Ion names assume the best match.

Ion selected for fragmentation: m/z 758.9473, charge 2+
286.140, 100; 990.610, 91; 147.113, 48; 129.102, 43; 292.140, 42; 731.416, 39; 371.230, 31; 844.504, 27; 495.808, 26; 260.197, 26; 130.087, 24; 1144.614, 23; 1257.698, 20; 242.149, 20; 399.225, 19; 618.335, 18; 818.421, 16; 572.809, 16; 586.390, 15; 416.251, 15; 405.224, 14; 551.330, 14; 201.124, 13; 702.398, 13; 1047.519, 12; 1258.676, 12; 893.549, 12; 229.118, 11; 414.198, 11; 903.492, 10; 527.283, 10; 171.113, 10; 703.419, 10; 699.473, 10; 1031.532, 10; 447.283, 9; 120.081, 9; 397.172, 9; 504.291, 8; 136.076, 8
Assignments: 147.113 = y1 +K; 260.197 = y2 +L; 586.390 = y5 +VNL; 699.473 = y6 +I; 893.549 = y7 +H(+57.02); 447.283 = y7++; 990.610 = y8 +P; 495.808 = y8++; 702.398 = y12++; 171.113 = b2 +IG; 286.140 = b3 +D; 399.225 = b4 +L; 527.283 = b5 +Q; 818.421 = b7 +PH(+57.02); 1144.614 = b10 +IVN; 572.809 = b10++; 1257.698 = b11 +L; 129.102 = y1-H2O; 130.087 = y1-NH3; 551.330 = y9-NH3++; 371.230 = a4; 201.124 = int(DL-CO); 229.118 = int(DL); 242.149 = int(LQ); 292.140 = int(PH(+57.02)); 405.224 = int(PH(+57.02)I); 414.198 = int(GDLQ); 504.291 = int(PH(+57.02)IV); 618.335 = int(PH(+57.02)IVN); 731.416 = int(PH(+57.02)IVNL)
Putative peptide: IGDLQPH(+57.02)IVNLLK
Conf.: 0.90
PTMs: carbamidomethylation on H7 | Explained intensity: 86% | Bonds covered: 11 of 12 | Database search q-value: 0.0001 | Neutral mass: 1515.880 Da | Order taken from the database: V9-N10

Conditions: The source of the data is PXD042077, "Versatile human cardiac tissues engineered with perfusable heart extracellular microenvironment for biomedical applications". The sample was obtained from Sus scrofa domesticus. Recorded for this sample: material: decellularized heart extracellular matrix hydrogel. The protease here was trypsin. The measurements used Q Exactive HF as the mass spectrometer and HCD for fragmentation.